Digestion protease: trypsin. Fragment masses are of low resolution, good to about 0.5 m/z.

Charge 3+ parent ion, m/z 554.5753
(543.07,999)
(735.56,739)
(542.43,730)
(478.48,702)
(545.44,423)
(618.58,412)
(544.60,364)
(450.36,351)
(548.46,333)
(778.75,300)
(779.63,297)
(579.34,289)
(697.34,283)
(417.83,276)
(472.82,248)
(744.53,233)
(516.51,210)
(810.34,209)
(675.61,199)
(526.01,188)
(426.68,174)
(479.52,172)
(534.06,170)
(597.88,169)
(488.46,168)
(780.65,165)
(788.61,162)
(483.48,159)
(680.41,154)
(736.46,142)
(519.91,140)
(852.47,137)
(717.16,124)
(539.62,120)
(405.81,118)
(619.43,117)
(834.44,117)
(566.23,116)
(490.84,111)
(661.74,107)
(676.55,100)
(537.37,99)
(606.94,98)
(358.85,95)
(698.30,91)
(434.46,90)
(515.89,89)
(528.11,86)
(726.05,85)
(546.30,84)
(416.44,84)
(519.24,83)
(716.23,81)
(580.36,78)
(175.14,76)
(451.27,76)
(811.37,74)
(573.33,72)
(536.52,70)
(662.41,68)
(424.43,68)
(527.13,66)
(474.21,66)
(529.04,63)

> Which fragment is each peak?
450.36 = y3, 579.34 = y4, 680.41 = y5, 852.47 = y7, 426.68 = y7++, 483.48 = y8++, 566.23 = b5, 697.34 = b6, 810.34 = b7, 405.81 = b7++, 434.46 = b8++, 542.43 = b10++, 606.94 = b11++, 474.21 = y8-H2O++, 735.56 = b13-H2O++ or y12-H2O++, 744.53 = y12++ or b13++, 451.27 = y3 isotope, 580.36 = y4 isotope, 698.30 = b6 isotope, 811.37 = b7 isotope

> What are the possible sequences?
SSFDEMIGDTEFQR - almost certain, 99%

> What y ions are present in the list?
y3, y4, y5, y7 and y8.

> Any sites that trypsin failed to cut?
No.

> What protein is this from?
2-oxoglutarate dehydrogenase, mitochondrial (A0A8W8HM48), residues 841 to 854 (other genes whose proteins hold it: 4).

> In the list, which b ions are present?
b5, b6, b7, b8, b10 and b11.